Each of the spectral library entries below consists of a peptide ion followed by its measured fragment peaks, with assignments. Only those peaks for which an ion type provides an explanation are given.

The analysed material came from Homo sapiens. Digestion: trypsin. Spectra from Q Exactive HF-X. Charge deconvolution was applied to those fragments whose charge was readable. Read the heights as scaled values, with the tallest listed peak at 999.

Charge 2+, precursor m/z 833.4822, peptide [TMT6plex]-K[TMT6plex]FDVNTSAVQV
1. 1250.715 | 999 [b7]
2. 849.524 | 862 [b3]
3. 1232.704 | 812 [b7-H2O]
4. 1163.683 | 536 [b6]
5. 228.134 | 481 [y2-H2O]
6. 1062.635 | 447 [b5]
7. 230.170 | 423 [whole tag]
8. 229.118 | 263 [y2-NH3]
9. 1135.688 | 220 [a6]
10. 1145.672 | 193 [b6-H2O]
11. 399.224 | 176 [y4-NH3]
12. 587.428 | 122 [b1]
13. 101.071 | 109 [imm(Q)]
14. 246.145 | 105 [y2]
15. 1034.639 | 55 [a5]
16. 734.497 | 49 [b2]
17. 216.098 | 49 [internal-NT]
Match confidence: high, 99%